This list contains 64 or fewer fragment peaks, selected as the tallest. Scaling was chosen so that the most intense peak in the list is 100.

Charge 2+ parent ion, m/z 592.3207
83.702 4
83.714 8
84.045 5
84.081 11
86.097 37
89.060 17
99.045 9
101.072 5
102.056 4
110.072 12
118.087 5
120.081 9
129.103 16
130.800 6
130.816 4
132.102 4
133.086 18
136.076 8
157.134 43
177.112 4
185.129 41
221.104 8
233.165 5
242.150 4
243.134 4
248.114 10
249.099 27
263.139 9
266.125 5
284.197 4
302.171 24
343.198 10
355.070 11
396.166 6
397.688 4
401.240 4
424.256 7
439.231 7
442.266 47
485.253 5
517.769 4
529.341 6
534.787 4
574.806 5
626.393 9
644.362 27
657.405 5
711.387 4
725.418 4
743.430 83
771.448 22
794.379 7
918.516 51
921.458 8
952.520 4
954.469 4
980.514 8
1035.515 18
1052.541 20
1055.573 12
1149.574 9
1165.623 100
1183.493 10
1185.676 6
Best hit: QHFNQRIQL, very strong
PTMs: none | Theoretical neutral mass: 1182.6258 Da | Mass error: +0.9 ppm | Matched intensity: 30%
Fragment matches: 132.102 [y1 +L], 529.341 [y4 +RIQ], 657.405 [y5 +Q], 771.448 [y6 +N], 918.516 [y7 +F], 1055.573 [y8 +H], 266.125 [b2 +QH], 1052.541 [b8], 242.150 [y2-H2O], 243.134 [y2-NH3], 248.114 [b2-H2O], 249.099 [b2-NH3], 396.166 [b3-NH3], 397.688 [b6-NH3++], 1035.515 [b8-NH3], 517.769 [b8-H2O++], 101.072 [a1], 84.045 [immonium Q-NH3], 86.097 [immonium L/I], 110.072 [immonium H], 120.081 [immonium F]

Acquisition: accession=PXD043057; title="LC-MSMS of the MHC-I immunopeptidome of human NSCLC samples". The sample material stems from Homo sapiens. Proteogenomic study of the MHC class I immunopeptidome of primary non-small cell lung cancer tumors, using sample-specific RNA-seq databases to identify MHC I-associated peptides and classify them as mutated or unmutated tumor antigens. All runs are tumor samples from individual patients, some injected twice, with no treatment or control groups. The sample: material: lung tumor tissue; clinical group: non-small cell lung carcinoma; extract: MHC class I immunoprecipitation (W6/32), eluted peptides. The peptides were measured without protease digestion. The mass spectrometer used for acquisition was orbitrap.